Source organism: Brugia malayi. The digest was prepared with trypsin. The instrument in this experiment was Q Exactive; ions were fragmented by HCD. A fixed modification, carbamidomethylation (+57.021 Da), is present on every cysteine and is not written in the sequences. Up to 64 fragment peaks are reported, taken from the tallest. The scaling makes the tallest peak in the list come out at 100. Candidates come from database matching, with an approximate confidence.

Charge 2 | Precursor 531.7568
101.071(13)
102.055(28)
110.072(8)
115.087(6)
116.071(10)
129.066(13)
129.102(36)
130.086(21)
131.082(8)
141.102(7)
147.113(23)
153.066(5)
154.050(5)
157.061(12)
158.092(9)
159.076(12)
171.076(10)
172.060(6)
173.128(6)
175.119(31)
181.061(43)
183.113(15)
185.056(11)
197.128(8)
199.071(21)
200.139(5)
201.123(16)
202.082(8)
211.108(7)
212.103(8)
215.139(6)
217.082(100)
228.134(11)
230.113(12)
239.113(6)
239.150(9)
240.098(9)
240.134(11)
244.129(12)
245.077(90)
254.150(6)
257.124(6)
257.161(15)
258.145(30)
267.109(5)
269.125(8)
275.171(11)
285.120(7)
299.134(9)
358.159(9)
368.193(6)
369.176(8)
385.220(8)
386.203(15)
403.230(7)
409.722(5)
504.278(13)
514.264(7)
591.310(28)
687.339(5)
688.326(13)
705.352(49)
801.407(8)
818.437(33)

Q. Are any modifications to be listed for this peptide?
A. No modifications to list.

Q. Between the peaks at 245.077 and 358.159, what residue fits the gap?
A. Observed difference: 113.082. Matching residue: leucine or isoleucine (L/I). Residue mass: 113.084.

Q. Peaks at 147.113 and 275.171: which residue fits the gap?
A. The spacing comes out at 128.058. That corresponds to glutamine (Q), residue mass 128.059.

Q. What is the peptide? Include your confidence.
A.
* DELNSTQQK | 99%

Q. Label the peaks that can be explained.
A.
217.08 a2
245.08 b2
705.35 y6
129.10 y1-H2O
818.44 y7
258.15 y2-NH3
102.06 immonium E
591.31 y5
147.11 y1
130.09 y1-NH3
257.16 y2-H2O
386.20 y3-NH3
688.33 y6-NH3
101.07 immonium Q
504.28 y4
230.11 TQ internal
244.13 y4-NH3++
275.17 y2
228.13 LN internal
358.16 b3
202.08 NS internal
212.10 TQ-H2O internal
385.22 y3-H2O
801.41 y7-NH3
403.23 y3
257.12 QQ internal
409.72 y7++
200.14 LN-CO internal
687.34 y6-H2O

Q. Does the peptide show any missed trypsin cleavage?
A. No missed cleavages.

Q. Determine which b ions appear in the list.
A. b2 and b3.

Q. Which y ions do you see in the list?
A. y1, y2, y3, y4, y5, y6 and y7.

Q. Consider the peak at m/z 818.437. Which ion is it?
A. The peak at m/z 818.437 is assigned to y7, which represents the last 7 residues (LNSTQQK), charge 1+.